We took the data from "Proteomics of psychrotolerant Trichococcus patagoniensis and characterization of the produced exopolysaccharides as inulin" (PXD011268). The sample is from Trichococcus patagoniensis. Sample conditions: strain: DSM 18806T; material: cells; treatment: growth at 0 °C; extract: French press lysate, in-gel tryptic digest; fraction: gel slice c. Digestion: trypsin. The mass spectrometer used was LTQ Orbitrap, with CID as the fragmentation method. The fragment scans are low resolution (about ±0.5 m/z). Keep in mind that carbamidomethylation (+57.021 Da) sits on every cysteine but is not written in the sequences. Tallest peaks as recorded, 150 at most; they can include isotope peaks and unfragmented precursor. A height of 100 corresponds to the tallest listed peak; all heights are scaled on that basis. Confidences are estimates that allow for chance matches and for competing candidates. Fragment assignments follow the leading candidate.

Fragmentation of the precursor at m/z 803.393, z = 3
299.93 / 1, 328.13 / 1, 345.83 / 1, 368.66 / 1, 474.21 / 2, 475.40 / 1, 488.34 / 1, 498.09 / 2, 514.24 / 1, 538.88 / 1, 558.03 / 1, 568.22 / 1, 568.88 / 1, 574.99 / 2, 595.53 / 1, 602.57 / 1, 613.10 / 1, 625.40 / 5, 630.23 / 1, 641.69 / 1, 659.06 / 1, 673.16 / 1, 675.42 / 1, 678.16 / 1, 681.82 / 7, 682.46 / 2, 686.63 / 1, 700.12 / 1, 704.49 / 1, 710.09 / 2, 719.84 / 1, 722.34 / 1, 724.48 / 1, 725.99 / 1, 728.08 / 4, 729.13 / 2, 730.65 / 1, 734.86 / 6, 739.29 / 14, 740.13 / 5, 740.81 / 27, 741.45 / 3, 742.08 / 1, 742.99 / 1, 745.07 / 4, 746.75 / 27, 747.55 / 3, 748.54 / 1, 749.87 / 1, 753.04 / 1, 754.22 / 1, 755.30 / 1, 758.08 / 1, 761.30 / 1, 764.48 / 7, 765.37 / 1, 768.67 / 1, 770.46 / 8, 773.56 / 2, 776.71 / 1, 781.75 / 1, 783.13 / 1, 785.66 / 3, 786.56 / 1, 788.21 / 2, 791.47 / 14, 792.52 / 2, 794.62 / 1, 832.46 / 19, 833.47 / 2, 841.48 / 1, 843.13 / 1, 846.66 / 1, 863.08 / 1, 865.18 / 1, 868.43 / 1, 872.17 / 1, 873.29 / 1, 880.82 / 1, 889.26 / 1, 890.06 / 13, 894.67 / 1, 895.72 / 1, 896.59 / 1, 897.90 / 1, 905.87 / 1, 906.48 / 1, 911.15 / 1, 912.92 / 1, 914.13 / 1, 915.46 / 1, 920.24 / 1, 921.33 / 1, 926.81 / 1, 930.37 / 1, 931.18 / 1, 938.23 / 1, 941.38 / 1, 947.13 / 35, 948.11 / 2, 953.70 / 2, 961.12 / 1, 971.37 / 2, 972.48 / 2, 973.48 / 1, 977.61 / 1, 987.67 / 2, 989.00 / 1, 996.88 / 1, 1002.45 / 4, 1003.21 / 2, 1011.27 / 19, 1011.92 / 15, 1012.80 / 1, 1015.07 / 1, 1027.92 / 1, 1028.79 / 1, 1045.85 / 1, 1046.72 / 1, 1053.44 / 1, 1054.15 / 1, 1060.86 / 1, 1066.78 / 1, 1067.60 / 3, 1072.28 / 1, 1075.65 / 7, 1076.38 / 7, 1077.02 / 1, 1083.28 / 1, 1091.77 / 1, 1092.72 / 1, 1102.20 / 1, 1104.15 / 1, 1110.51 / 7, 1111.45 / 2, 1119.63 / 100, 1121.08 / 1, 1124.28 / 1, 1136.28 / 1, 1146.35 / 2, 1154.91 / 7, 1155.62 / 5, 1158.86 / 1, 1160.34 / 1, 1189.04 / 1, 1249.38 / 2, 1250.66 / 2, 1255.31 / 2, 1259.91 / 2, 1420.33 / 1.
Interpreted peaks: 474.21 y3, 625.40 y10^2, 681.82 y11^2, 739.29 y12^2, 832.46 y13^2, 890.06 y14^2, 947.13 y15^2, 1011.27 y16^2, 1076.38 y17^2, 1119.63 y18^2, 746.75 y18^3, 1154.91 y19^2, 770.46 y19^3, 1002.45 y16-18^2, 1110.51 y18-18^2, 740.81 y18-18^3, 475.40 y3 isotope
Sequence: VASEENDWDLNYGEIAKIWR
Est. probability: 99%
Explained intensity: 59%
Protein: 6-phosphogluconate dehydrogenase, decarboxylating (C8U37_10721, A0A2T5ILF1)
Protein's organism: Trichococcus patagoniensis
Observed mass: 2407.157 Da
Order not fixed by the main ion series: N11-K17, I18-R20